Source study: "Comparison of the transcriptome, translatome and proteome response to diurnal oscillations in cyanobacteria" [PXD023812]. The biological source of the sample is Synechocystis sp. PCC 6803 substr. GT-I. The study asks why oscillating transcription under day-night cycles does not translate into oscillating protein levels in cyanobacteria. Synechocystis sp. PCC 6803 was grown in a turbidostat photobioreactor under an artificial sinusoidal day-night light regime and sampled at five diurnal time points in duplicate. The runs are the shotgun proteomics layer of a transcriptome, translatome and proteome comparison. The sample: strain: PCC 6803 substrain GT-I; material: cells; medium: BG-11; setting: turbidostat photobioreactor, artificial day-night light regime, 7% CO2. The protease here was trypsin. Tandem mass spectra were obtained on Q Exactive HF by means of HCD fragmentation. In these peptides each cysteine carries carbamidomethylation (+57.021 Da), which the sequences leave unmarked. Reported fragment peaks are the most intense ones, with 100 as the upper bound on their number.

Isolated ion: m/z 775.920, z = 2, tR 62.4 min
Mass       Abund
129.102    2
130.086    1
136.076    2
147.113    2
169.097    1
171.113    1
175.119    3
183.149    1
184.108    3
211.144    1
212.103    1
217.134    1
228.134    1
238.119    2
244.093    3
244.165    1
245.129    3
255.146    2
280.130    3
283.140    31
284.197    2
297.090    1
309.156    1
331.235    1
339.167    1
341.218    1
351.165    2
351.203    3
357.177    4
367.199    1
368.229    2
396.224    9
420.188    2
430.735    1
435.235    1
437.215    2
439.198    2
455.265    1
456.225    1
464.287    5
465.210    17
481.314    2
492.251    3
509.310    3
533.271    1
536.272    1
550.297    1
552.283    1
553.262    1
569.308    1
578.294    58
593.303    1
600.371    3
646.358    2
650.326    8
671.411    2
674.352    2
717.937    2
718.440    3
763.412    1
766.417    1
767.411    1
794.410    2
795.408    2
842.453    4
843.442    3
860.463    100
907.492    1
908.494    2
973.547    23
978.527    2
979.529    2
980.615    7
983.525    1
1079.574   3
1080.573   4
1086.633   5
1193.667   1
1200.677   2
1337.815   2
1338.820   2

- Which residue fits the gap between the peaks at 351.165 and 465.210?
  It works out to 114.045, which fits asparagine (N) (residue mass 114.043).

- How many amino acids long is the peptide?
  A total of 15 residues.

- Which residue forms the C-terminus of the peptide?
  R, arginine.

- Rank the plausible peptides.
  - [Gln->pyro-Glu]-QAPANLLPIGTGPYR	99%

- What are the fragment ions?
  136.076 immonium Y; 169.097 internal-AP; 171.113 internal-IG; 175.119 y1; 183.149 internal-LP-CO; 211.144 internal-LP; 228.134 internal-NL; 280.130 b3; 283.140 internal-PAN; 341.218 internal-NLL; 351.165 b4; 396.224 internal-PANL; 430.735 y8²⁺; 435.235 y3; 437.215 a5; 465.210 b5; 509.310 internal-PANLL; 550.297 a6; 578.294 b6; 593.303 y5; 650.326 y6; 674.352 b7-NH3; 763.412 y7; 767.411 prec-NH3²⁺; 842.453 y8-H2O; 843.442 y8-NH3; 860.463 y8; 973.547 y9; 1086.633 y10; 1200.677 y11
Probably mixed in: NPPFLPLVAPSLVGK/2 at m/z 774.96, with 147.113 y1; 212.103 b2; 309.156 b3; 456.225 b4; 569.308 b5; 600.371 y6; 671.411 y7; 980.615 y10; 1337.815 y13